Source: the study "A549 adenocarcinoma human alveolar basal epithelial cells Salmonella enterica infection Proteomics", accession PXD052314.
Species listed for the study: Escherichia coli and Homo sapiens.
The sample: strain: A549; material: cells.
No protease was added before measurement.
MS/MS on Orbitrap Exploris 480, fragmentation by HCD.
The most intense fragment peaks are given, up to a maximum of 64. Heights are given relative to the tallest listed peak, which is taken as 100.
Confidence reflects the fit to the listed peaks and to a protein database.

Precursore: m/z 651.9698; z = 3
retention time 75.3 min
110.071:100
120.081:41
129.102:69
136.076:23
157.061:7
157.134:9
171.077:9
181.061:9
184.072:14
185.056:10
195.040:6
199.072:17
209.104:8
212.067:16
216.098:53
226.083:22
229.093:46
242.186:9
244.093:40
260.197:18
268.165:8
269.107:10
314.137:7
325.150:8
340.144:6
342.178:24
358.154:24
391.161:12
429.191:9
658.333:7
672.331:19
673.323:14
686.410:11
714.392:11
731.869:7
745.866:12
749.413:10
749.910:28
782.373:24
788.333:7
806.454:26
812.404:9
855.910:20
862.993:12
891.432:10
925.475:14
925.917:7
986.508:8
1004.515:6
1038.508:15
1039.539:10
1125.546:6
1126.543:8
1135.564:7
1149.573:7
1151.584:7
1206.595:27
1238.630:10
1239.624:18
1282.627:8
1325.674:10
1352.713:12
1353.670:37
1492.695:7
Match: NEFGYSNRVVDLMAHMA, highly likely
Formula: C84H128N24O26S2
Calculated mass: 1952.8873 Da
Precursor error: +0.1 ppm
Matched intensity: 38%
Cleavages seen: 5 of 16
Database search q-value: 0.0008
Source protein: Glyceraldehyde-3-phosphate dehydrogenase (GAPDH, P04406)
Neutral mass: 1952.888 Da
Stretches of unproven order: N1-E2, G4-Y5, S6-M13, H15-A17
Assigned peaks:
ion	m/z
H immonium	110.071
F immonium	120.081
Y immonium	136.076
a2	216.098
b2-H2O	226.083
b2	244.093
y3-H2O	340.144
y3	358.154
b3	391.161
y4	429.191
y12^2	672.331
y14^2	782.373
y15^2	855.910
y10-NH3	1125.546
y10-NH3 isotope	1126.543